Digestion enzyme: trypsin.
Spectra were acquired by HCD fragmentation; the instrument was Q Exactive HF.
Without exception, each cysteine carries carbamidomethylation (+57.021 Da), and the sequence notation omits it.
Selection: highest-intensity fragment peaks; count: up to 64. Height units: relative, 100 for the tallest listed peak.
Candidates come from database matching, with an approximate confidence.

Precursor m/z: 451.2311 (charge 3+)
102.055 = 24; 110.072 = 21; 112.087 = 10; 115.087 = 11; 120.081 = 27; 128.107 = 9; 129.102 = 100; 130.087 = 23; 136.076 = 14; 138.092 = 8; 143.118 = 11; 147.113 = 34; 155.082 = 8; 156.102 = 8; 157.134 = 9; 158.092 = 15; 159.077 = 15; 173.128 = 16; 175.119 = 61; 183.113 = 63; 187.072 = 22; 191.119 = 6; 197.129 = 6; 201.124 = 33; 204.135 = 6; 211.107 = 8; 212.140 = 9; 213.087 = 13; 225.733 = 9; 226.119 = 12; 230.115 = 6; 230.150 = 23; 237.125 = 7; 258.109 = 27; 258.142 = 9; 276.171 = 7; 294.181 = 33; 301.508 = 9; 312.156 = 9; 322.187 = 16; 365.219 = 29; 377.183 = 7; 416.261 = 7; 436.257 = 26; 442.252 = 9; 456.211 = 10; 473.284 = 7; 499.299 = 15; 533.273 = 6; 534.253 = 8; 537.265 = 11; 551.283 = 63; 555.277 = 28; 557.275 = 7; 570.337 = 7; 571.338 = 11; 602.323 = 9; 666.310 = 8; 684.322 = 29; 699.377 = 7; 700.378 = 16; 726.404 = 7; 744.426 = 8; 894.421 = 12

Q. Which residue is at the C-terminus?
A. K = lysine.

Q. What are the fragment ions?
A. a1 102.055, imm(F) 120.081, y1-H2O 129.102, y1-NH3 130.087, y1 147.113, internal N(deam)A-CO 159.077, y3²⁺ 183.113, internal N(deam)A 187.072, a2 201.124, b2-H2O 211.107, internal TK-H2O 212.140, internal TK 230.150, internal N(deam)AA 258.109, y2-H2O 276.171, y2 294.181, b3-H2O 312.156, y3 365.219, y4 436.257, y5-NH3 534.253, y5 551.283, b5-H2O 555.277, b6-H2O 684.322, y8 894.421

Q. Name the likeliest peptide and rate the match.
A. EVTKDEVN(deam)AAFK
Certainty: high, 99%